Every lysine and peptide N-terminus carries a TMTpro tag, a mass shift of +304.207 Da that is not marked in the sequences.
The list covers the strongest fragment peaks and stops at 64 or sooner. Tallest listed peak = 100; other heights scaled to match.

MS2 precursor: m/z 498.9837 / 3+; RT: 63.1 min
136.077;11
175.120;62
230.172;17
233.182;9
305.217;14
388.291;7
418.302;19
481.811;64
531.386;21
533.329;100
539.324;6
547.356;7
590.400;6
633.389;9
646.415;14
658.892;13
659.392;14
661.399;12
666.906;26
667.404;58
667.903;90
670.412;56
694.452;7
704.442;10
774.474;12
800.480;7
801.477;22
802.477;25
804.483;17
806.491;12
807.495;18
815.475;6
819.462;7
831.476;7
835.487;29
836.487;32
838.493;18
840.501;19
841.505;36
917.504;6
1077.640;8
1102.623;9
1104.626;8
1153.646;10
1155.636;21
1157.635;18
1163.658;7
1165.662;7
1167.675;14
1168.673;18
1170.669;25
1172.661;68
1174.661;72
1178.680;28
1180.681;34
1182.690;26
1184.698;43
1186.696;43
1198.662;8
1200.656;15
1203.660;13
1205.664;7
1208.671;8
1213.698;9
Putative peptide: LDIQNKR
Assignment confidence: confident
Next best: nothing close
Formula: C53[13C]14H117N15[15N]4O18
Calculated mass: 1493.9175 Da
Precursor error: +7.9 ppm
Share of listed intensity explained: 22%
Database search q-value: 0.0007
Organism: Mus musculus
Observed mass: 1493.929 Da
Order not shown by the fragments: N5-K6
Fragment ions: 175.12 y1, 305.22 tag ion, 418.30 b1, 481.81 y5^2+, 533.33 b2, 539.32 y6^2+, 590.40 y2-NH3, 646.42 b3, 704.44 y3-NH3, 774.47 b4, 1077.64 y6

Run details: Organism: Mus musculus. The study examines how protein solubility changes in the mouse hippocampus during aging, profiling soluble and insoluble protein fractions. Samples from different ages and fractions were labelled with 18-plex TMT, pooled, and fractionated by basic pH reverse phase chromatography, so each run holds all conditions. Sample conditions: run type: fraction series; material: hippocampus; fraction: 7. The protease used was trypsin. Run on Orbitrap Exploris 480, fragmented with HCD.